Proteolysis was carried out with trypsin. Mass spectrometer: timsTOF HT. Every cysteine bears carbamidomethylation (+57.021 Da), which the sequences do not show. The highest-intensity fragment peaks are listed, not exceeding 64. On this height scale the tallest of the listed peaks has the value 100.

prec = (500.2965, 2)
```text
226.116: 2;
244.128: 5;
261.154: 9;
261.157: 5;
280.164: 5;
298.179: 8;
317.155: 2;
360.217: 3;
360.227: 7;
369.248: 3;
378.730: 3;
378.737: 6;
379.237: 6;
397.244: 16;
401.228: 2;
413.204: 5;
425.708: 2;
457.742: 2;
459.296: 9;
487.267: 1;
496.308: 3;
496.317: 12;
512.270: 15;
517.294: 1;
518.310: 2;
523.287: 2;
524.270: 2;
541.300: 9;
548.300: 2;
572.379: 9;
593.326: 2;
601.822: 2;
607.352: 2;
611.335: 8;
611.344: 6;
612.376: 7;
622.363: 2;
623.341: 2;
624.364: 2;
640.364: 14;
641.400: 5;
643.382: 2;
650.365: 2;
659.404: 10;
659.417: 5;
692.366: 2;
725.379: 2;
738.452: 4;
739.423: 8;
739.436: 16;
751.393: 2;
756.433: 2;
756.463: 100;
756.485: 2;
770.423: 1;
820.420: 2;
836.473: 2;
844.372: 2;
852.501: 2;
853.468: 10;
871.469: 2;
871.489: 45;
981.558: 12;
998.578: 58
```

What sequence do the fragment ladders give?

The precursor, m/z 500.2965 with charge state 2+, has neutral mass 998.578 Da.

Series: y; read from: C-terminus; start: water plus a proton (19.018):
y2 261.157: +242.139 = a gap consistent with E + L/I, or K + N
y3 360.227: +99.070 = V
y4 459.296: +99.069 = V
y5 572.379: +113.083 = L/I
y6 659.404: +87.025 = S
y7 756.463: +97.059 = P
y8 871.489: +115.026 = D
From the last y ion to the intact peptide (MH+): 128.10 = K

b ions in order from the N-terminus, measured from a proton (1.007):
b2 244.128: +243.121 = a gap consistent with D + K, or G + W, or R + S
b? 541.300: +297.172 = a gap, left open
b? 640.364: +99.064 = V
b? 739.436: +99.072 = V
b? 853.468: +114.032 = N
Whole peptide (MH+, less water) minus the last b ion: 128.11 = K

Record: peptide KDPSLVVNK, matched; mass 998.576 Da, calculated. Telling L from I takes more than these masses.

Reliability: near certain
Matched peaks:
261.16	y2
360.23	y3
459.30	y4
572.38	y5
659.40	y6
756.46	y7
378.74	y7(2+)
871.49	y8
244.13	b2
541.30	b5
640.36	b6
739.44	b7
853.47	b8
641.40	y6-H2O
738.45	y7-H2O
226.12	b2-H2O
523.29	b5-H2O
524.27	b5-NH3
622.36	b6-H2O
623.34	b6-NH3
612.38	a6
280.16	int(PSL-H2O)
298.18	int(PSL)
397.24	int(PSLV)
413.20	int(DPSL)
496.32	int(PSLVV)